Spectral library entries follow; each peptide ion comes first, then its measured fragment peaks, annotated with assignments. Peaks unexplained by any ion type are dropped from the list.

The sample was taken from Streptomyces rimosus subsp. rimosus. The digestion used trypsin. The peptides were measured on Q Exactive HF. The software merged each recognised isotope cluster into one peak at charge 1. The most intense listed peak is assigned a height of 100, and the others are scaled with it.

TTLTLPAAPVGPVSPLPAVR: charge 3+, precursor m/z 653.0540
#1 141.103:12 = int. PA-CO
#2 155.082:19 = int. GP
#3 157.097:5 = int. VG
#4 169.098:29 = int. PA
#5 169.134:49 = int. PV-CO
#6 175.107:6 = a2
#7 175.121:15 = y1
#8 183.150:14 = int. LP-CO
#9 185.093:13 = b2-H2O
#10 187.145:7 = int. TL-CO
#11 197.129:30 = int. PV
#12 203.103:16 = b2
#13 211.145:12 = int. LP
#14 215.140:18 = int. TL
#15 240.135:28 = int. PAA
#16 254.151:21 = int. PVG
#17 284.162:9 = int. PVS
#18 298.177:26 = b3-H2O
#19 337.188:8 = int. PAAP
#20 341.184:10 = int. GPVS
#21 381.214:14 = int. PVSP
#22 399.226:30 = b4-H2O
#23 417.236:11 = b4
#24 425.251:12 = y4-NH3
#25 436.257:17 = int. PAAPV
#26 442.278:33 = y4
#27 493.279:10 = int. PAAPVG
#28 494.300:15 = int. PVSPL
#29 512.311:14 = b5-H2O
#30 530.321:6 = b5
#31 537.307:7 = int. PVGPVS
#32 714.420:5 = y15²⁺
#33 739.448:100 = y7
#34 751.438:11 = b8-H2O
#35 769.450:8 = b8
#36 838.518:19 = y8
#37 935.571:67 = y9
#38 992.596:84 = y10
#39 1091.665:15 = y11
#40 1188.714:63 = y12
#41 1259.759:8 = y13
Confidence: confident

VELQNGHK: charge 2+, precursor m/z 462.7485
#1 72.082:100 = immonium V
#2 84.045:3 = immonium E-H2O
#3 84.082:22 = immonium K-NH3
#4 86.097:20 = immonium L/I
#5 101.071:5 = immonium Q
#6 102.056:12 = immonium E
#7 110.072:18 = immonium H
#8 129.103:16 = y1-H2O
#9 130.087:11 = y1-NH3
#10 147.113:17 = y1
#11 195.088:5 = int. GH
#12 201.124:52 = a2
#13 229.119:35 = b2
#14 266.162:6 = y2-H2O
#15 284.172:6 = y2
#16 341.193:7 = y3
#17 348.694:6 = y6²⁺
#18 453.742:4 = parent-H2O²⁺
#19 455.237:11 = y4
#20 566.272:6 = y5-NH3
#21 583.298:7 = y5
#22 696.384:27 = y6
#23 807.408:5 = y7-H2O
#24 825.427:13 = y7
Confidence: confident

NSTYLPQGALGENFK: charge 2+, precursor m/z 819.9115
#1 120.081:35 = immonium F
#2 129.103:50 = y1-H2O
#3 136.076:75 = immonium Y
#4 147.113:19 = y1
#5 184.072:27 = b2-H2O
#6 202.083:43 = b2
#7 285.120:100 = b3-H2O
#8 303.130:17 = b3
#9 354.179:20 = int. PQGA
#10 448.184:57 = b4-H2O
#11 594.287:44 = y5
#12 707.372:24 = y6
#13 835.431:51 = y8
#14 1060.538:30 = y10
#15 1173.626:30 = y11
Confidence: confident